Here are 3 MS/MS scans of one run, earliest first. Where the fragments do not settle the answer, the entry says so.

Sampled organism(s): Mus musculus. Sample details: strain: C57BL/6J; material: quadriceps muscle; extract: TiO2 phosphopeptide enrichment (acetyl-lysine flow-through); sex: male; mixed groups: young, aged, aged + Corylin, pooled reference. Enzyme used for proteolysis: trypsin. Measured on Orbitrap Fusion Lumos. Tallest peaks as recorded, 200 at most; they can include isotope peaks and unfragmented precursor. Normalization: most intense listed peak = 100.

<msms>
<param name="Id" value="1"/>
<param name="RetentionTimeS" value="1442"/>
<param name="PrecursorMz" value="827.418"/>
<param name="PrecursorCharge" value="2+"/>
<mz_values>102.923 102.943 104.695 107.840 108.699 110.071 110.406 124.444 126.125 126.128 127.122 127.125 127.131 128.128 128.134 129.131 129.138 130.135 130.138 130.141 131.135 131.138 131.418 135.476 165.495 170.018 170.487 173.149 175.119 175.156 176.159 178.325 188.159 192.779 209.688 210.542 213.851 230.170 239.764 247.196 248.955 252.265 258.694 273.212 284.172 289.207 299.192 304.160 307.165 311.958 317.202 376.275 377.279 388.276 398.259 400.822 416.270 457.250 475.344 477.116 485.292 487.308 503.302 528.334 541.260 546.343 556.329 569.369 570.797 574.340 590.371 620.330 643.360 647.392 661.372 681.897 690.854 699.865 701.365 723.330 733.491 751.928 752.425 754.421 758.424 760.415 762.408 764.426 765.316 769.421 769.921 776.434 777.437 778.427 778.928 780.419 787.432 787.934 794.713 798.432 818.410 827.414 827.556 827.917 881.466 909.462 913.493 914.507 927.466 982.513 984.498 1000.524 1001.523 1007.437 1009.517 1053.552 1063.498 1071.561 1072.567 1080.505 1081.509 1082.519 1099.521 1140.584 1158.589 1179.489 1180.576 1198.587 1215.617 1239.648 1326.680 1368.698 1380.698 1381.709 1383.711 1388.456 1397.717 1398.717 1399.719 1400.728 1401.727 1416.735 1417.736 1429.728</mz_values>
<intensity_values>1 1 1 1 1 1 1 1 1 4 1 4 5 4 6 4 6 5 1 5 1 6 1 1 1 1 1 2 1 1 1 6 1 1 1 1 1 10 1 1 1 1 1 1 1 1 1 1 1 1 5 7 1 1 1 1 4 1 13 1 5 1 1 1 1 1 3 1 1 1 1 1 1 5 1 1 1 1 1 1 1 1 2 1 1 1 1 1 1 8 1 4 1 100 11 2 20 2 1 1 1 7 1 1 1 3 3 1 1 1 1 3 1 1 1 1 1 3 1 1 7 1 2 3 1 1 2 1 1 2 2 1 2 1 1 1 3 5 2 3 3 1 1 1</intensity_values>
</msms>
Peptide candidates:
* (+229.16)-SVS(+79.97)ASHEGDVK(+229.16) (confidence 0.65)
* (+229.16)-SVSAS(+79.97)HEGDVK(+229.16) (confidence 0.30)
Interpreted peaks, assuming the first:
H immonium	110.071
tag reporter	126.125
tag reporter	126.128
tag reporter	127.122
tag reporter	127.125
tag reporter	127.131
tag reporter	128.128
tag reporter	128.134
tag reporter	129.131
tag reporter	129.138
tag reporter	130.135
tag reporter	130.138
tag reporter	130.141
tag reporter	131.135
tag reporter	131.138
tag ion	230.170
a1	289.207
b1	317.202
y1	376.275
y1+i	377.279
a2	388.276
b2-H2O	398.259
b2	416.270
y6^2	457.250
y2	475.344
b3-H3PO4	485.292
b9-H3PO4^2	541.260
b4-H3PO4	556.329
y9-H3PO4^2	570.797
y3	590.371
y10-H3PO4^2	620.330
b5-H3PO4	643.360
y4	647.392
b5-H2O	723.330
y5-H2O	758.424
y5	776.434
y5+i	777.437
p-H3PO4^2	778.427
p-H3PO4^2+i	778.928
b6-H3PO4	780.419
p-H2O^2	818.410
p^2	827.414
p^2+i	827.917
b7-H3PO4	909.462
y6	913.493
y7-H2O	982.513
y7	1000.524
y7+i	1001.523
b7	1007.437
y8-H2O	1053.552
y8	1071.561
y8+i	1072.567
b9-H3PO4	1081.509
b9-H3PO4+i	1082.519
y9-H3PO4	1140.584
b9	1179.489
b10-H3PO4	1180.576
y10-H3PO4	1239.648

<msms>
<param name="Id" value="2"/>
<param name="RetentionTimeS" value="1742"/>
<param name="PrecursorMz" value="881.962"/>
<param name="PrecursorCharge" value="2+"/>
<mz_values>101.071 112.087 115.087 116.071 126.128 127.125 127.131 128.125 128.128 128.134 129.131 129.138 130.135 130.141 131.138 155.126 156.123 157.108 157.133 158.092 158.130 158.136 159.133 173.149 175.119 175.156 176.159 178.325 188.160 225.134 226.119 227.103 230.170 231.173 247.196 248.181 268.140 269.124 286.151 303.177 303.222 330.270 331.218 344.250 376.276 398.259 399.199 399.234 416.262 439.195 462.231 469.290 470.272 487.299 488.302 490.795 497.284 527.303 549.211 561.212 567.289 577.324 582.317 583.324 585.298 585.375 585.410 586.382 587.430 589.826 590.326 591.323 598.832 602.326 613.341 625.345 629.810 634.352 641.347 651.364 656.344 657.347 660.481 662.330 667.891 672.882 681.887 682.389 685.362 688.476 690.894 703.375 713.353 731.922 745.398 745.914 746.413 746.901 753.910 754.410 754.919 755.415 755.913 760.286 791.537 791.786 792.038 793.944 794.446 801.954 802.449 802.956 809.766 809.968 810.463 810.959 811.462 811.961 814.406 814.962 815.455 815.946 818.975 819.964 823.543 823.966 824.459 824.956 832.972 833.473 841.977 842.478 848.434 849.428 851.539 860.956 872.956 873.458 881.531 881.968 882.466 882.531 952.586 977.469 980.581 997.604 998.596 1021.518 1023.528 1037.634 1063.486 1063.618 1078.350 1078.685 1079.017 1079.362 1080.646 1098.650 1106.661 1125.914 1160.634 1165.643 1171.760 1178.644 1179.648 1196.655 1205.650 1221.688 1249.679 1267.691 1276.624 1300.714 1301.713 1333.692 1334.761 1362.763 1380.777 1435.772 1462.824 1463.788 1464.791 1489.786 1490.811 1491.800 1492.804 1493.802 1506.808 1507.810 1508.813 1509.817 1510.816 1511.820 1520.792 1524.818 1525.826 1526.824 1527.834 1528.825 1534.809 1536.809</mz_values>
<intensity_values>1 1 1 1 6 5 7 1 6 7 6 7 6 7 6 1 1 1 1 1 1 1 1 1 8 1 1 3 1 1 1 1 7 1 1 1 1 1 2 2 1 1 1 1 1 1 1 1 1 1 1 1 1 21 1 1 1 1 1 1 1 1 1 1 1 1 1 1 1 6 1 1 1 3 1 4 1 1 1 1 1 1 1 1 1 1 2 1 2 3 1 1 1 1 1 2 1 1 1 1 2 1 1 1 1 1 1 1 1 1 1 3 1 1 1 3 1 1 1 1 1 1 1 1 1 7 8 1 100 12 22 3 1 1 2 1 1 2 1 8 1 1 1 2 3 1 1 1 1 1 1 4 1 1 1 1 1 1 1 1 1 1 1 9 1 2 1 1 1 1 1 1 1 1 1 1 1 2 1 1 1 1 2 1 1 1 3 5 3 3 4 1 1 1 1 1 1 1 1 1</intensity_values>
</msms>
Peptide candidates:
* (+229.16)-TK(+229.16)YET(+79.97)DAIQR (confidence 0.99)
Interpreted peaks:
Q immonium	101.071
R-NH3 immonium	112.087
tag reporter	126.128
tag reporter	127.125
tag reporter	127.131
tag reporter	128.125
tag reporter	128.128
tag reporter	128.134
tag reporter	129.131
tag reporter	129.138
tag reporter	130.135
tag reporter	130.141
tag reporter	131.138
y1-H2O	157.108
y1-NH3	158.092
y1	175.119
tag ion	230.170
tag ion+i	231.173
y2-NH3	286.151
y2	303.177
a1	303.222
b1	331.218
y3-NH3	399.234
y3	416.262
y4-H2O	469.290
y4-NH3	470.272
y4	487.299
y4+i	488.302
y5-NH3	585.298
b6-H3PO4^2	589.826
b6-H3PO4^2+i	590.326
y5	602.326
b7-H3PO4^2	625.345
b6-H2O^2	629.810
a2	660.481
b8-H3PO4^2	681.887
b8-H3PO4^2+i	682.389
y6-H3PO4	685.362
b2	688.476
b9-H3PO4^2	745.914
b9-H3PO4^2+i	746.413
y7-H3PO4	814.406
a3	823.543
p-H3PO4^2	832.972
p-H3PO4^2+i	833.473
b3	851.539
p-H2O^2	872.956
a4	952.586
y8-H3PO4	977.469
b4	980.581
b5-H3PO4	1063.618
b6-H3PO4	1178.644
b6-H3PO4+i	1179.648
b7-H3PO4	1249.679
b6	1276.624
b8-H3PO4	1362.763

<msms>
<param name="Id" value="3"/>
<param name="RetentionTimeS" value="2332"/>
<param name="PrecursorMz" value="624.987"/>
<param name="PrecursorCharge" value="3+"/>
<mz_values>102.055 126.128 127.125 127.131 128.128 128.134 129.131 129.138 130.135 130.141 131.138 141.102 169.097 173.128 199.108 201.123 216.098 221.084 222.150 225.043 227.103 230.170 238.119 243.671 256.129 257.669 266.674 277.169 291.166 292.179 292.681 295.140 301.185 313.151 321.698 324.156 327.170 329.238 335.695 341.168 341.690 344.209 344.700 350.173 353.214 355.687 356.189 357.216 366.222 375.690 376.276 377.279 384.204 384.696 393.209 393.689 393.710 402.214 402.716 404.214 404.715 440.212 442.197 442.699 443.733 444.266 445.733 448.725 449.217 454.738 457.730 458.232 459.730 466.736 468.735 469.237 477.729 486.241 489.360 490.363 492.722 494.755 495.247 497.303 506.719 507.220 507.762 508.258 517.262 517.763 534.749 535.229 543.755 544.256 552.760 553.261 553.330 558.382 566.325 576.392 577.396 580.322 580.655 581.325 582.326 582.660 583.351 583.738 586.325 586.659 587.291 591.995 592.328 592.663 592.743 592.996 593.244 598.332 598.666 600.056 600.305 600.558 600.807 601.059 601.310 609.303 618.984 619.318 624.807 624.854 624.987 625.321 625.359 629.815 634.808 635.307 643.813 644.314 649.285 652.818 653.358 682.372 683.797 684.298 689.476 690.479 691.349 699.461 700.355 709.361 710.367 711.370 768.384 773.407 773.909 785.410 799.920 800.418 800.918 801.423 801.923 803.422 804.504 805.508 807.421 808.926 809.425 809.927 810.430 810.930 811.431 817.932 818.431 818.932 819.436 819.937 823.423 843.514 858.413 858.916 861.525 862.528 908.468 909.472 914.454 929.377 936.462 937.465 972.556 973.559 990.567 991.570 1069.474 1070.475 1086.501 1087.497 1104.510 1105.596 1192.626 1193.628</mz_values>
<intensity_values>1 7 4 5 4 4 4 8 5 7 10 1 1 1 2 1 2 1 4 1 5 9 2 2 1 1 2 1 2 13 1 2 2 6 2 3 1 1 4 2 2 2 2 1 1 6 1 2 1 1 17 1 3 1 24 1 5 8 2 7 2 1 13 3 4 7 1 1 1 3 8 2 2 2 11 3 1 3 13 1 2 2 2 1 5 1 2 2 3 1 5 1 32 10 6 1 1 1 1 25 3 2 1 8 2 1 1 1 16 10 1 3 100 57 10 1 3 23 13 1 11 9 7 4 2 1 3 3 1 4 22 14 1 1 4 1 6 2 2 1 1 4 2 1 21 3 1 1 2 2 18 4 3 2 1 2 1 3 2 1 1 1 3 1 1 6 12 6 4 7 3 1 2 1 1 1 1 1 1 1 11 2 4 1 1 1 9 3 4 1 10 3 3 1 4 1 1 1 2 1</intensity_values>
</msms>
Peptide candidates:
* (+229.16)-GRAS(+79.97)SDEGDLSLK(+229.16) (confidence 0.98)
Interpreted peaks:
E immonium	102.055
tag reporter	126.128
tag reporter	127.125
tag reporter	127.131
tag reporter	128.128
tag reporter	128.134
tag reporter	129.131
tag reporter	129.138
tag reporter	130.135
tag reporter	130.141
tag reporter	131.138
int(LS-CO)	173.128
int(LS)	201.123
b2^2	222.150
tag ion	230.170
b3^2	257.669
b4-H3PO4^2	292.179
b4-H3PO4^2+i	292.681
b5-H3PO4^2	335.695
b4^2	341.168
y1	376.276
y1+i	377.279
b6-H3PO4^2	393.209
b6-H3PO4^2+i	393.710
b6^2	442.197
b6^2+i	442.699
b7-H3PO4^2	457.730
b7-H3PO4^2+i	458.232
b8-H3PO4^2	486.241
y2	489.360
y2+i	490.363
b3-NH3	497.303
b7^2	506.719
b7^2+i	507.220
b8^2	535.229
b9-H3PO4^2	543.755
b9-H3PO4^2+i	544.256
y3-H2O	558.382
y3	576.392
y3+i	577.396
b4-H3PO4	583.351
b9-H2O^2	583.738
p-H3PO4^3	592.328
p-H3PO4^3+i	592.663
b9^2	592.743
p-H3PO4^3+2i	592.996
b9^2+i	593.244
p-H2O^3	618.984
p-H2O^3+i	619.318
p^3	624.987
p^3+i	625.321
b11-H3PO4^2	643.813
b11-H3PO4^2+i	644.314
b10^2	649.285
b11-H2O^2	683.797
b11-H2O^2+i	684.298
y4	689.476
y4+i	690.479
b12-H3PO4^2	700.355
b6-H3PO4	785.410
y5	804.504
y5+i	805.508
y6-H2O	843.514
y6	861.525
y6+i	862.528
b7-H3PO4	914.454
y7-H2O	972.556
y7-H2O+i	973.559
y7	990.567
y7+i	991.570
b9-H3PO4	1086.501
b9-H3PO4+i	1087.497
y8	1105.596
y9	1192.626
y9+i	1193.628